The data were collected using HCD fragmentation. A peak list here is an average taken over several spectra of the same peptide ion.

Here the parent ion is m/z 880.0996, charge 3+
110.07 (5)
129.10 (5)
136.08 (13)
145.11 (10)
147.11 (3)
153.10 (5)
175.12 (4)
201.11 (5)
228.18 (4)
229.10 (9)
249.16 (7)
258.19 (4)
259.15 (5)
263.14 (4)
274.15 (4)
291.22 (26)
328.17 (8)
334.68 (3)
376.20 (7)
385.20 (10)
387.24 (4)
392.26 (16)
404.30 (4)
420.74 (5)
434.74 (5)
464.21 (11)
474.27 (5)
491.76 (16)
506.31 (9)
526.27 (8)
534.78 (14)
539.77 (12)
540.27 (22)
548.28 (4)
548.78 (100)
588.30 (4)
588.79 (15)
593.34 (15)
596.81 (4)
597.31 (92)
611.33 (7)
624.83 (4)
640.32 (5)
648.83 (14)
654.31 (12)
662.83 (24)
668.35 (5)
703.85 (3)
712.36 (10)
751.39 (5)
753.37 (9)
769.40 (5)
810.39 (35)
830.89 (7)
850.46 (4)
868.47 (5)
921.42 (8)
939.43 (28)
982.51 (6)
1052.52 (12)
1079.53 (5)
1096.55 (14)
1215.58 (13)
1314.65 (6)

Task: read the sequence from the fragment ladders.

The precursor, m/z 880.0996 with charge state 3+, has neutral mass 2637.277 Da.

The y series is read from the C-terminus and starts from water plus a proton (19.018):
y1 291.22: +272.20 = K(+144.10)
y2 392.26: +101.04 = T
y3 506.31: +114.05 = N
y4 593.34: +87.03 = S
y(n) 753.37: +160.03 = a gap that could be C + G
y(n) 810.39: +57.02 = G
y(n) 939.43: +129.04 = E
y(n) 1052.52: +113.09 = L/I
y(n) 1215.58: +163.06 = Y
y(n) 1314.65: +99.07 = V
From the end of the y ladder to the whole peptide (MH+): 1323.63 = an unresolved gap

In the b series, reading runs from the N-terminus and begins at a proton (1.007):
b1 274.15: +273.14 = E with the terminal +144.10
b2 387.24: +113.09 = L/I
b3 474.27: +87.03 = S
b4 611.33: +137.06 = H
b5 668.35: +57.02 = G
b6 769.40: +101.05 = T
b7 868.47: +99.07 = V
b8 982.51: +114.04 = N
b9 1096.55: +114.04 = N

Joining the ladders at b 1096.55 and y 1314.65: 228.09 = a gap that could be D + L/I, or E + V, or M + P, or N + N

Reading, N- to C-terminus: [+144.1021]-ELSHGTVNN<228.09>VYLEG<160.03>SNTK[+144.1021] (unresolved stretches are given as masses). L is written for L/I.

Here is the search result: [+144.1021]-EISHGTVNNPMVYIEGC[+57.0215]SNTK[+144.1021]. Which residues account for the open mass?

The gap of 228.09 is PM, calculated 228.093.
The gap of 160.03 is C[+57.0215], calculated 160.031.
Peptide mass: 2637.277 Da (calculated).

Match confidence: 0.99
What each peak is: 291.22: y1, 392.26: y2, 506.31: y3, 593.34: y4, 753.37: y5, 810.39: y6, 939.43: y7, 1052.52: y8, 1215.58: y9, 1314.65: y10, 274.15: b1, 387.24: b2, 474.27: b3, 611.33: b4, 668.35: b5, 334.68: b5(2+), 769.40: b6, 385.20: b6(2+), 868.47: b7, 434.74: b7(2+), 982.51: b8, 491.76: b8(2+), 1096.55: b9, 548.78: b9(2+), 597.31: b10(2+), 662.83: b11(2+), 712.36: b12(2+), 921.42: y7-H2O, 648.83: y10-H2O(2+), 751.39: b6-H2O, 376.20: b6-H2O(2+), 1079.53: b9-NH3, 539.77: b9-H2O(2+), 540.27: b9-NH3(2+), 588.30: b10-H2O(2+), 588.79: b10-NH3(2+), 654.31: b11-NH3(2+), 703.85: b12-NH3(2+), 201.11: int(PM-CO), 229.10: int(PM), 263.14: int(VY), 328.17: int(PMV), 110.07: immonium H, 136.08: immonium Y, 145.11: cleaved tag